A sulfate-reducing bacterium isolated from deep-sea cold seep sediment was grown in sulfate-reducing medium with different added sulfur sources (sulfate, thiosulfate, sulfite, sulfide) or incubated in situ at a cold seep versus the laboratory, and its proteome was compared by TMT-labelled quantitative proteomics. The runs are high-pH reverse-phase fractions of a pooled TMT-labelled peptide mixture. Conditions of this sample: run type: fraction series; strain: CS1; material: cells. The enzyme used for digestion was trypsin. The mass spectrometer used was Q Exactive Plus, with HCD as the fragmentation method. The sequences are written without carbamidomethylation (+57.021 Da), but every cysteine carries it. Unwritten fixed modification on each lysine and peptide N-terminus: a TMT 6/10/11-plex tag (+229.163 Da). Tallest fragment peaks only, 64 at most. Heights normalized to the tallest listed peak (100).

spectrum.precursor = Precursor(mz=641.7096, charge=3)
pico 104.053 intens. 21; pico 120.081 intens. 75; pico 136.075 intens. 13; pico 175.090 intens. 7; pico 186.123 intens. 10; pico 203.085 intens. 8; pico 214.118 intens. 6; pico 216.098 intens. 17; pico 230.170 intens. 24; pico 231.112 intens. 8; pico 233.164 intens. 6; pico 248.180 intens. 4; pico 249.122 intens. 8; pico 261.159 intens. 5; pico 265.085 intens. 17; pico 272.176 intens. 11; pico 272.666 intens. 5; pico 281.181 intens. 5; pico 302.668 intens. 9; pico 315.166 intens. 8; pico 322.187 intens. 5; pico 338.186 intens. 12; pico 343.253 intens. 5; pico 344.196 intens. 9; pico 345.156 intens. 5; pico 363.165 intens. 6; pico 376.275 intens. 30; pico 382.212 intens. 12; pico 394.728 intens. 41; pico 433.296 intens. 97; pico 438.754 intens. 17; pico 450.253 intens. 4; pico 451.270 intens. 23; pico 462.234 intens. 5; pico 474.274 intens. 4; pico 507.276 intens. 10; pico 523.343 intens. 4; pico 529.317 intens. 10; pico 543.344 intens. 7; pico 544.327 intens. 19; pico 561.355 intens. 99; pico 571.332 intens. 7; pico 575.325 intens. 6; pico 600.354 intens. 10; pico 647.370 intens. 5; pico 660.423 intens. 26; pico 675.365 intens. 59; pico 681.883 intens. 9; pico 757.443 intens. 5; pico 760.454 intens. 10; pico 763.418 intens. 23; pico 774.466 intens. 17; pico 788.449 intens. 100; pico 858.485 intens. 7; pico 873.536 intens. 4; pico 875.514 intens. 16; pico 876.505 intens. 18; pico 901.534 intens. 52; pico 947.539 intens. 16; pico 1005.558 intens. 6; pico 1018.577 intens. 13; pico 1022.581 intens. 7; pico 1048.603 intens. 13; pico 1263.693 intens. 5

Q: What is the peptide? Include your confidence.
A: GYGPALLFTNVQGK (very strong, 99%)

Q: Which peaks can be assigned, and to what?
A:
120.081 → Imm-F
136.075 → Imm-Y
186.123 → internal NV-CO
214.118 → internal NV
216.098 → internal TN
230.170 → whole tag
231.112 → internal FT-H2O
233.164 → internal LF-CO
249.122 → internal FT
261.159 → internal LF
272.666 → y3-NH3++
281.181 → y3++
315.166 → internal TNV
345.156 → internal FTN-H2O
363.165 → internal FTN
376.275 → y1
433.296 → y2
450.253 → b2
462.234 → internal FTNV
507.276 → b3
543.344 → y3-H2O
544.327 → y3-NH3
561.355 → y3
647.370 → a5
660.423 → y4
675.365 → b5
757.443 → y5-NH3
760.454 → a6
774.466 → y5
788.449 → b6
858.485 → y6-NH3
873.536 → a7
875.514 → y6
901.534 → b7
1005.558 → y7-NH3
1022.581 → y7
1048.603 → b8
1263.693 → b10

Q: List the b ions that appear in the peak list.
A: b2, b3, b5, b6, b7, b8 and b10.

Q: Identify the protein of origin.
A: Menaquinone biosynthesis decarboxylase (E8L03_19460, A0ABX6NMV2), residues 42 to 55 (other genes whose proteins hold it: 1).